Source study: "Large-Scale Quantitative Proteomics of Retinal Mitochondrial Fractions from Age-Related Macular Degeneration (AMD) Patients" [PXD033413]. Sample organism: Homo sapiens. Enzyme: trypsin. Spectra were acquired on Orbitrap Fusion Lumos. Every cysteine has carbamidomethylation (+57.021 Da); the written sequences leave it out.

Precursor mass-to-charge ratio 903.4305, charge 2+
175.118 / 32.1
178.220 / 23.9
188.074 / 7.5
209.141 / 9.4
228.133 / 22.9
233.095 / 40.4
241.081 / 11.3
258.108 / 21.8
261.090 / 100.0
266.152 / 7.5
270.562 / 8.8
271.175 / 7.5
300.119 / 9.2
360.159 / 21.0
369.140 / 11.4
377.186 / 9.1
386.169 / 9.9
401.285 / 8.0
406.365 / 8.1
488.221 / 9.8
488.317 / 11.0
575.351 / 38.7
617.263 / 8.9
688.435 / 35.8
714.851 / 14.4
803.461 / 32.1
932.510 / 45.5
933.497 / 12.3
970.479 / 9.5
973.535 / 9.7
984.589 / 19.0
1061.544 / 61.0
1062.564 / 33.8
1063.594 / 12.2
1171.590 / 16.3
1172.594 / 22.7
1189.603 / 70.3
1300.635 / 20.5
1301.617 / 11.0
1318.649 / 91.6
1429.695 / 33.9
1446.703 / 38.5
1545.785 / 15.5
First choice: MEVQEQEEDISSLIR, 0.99
Theoretical neutral mass: 1804.8513 Da
Cleavages seen: 12 of 14
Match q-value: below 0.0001
Protein: DNA-dependent protein kinase catalytic subunit (PRKDC, P78527)
Position in protein: 3218-3232
Precursor neutral mass: 1804.846 Da
Order not shown by the fragments: M1-E2
Assignments:
* 175.118 = y1
* 228.133 = internal VQ
* 233.095 = a2
* 258.108 = internal QE
* 261.090 = b2
* 271.175 = y2-NH3
* 360.159 = b3
* 386.169 = internal QEQ
* 401.285 = y3
* 488.221 = b4
* 488.317 = y4
* 575.351 = y5
* 617.263 = b5
* 688.435 = y6
* 714.851 = y12-H2O^2
* 803.461 = y7
* 932.510 = y8
* 1061.544 = y9
* 1171.590 = y10-H2O
* 1172.594 = y10-H2O iso1
* 1189.603 = y10
* 1300.635 = y11-H2O
* 1301.617 = y11-NH3
* 1318.649 = y11
* 1429.695 = y12-NH3
* 1446.703 = y12
* 1545.785 = y13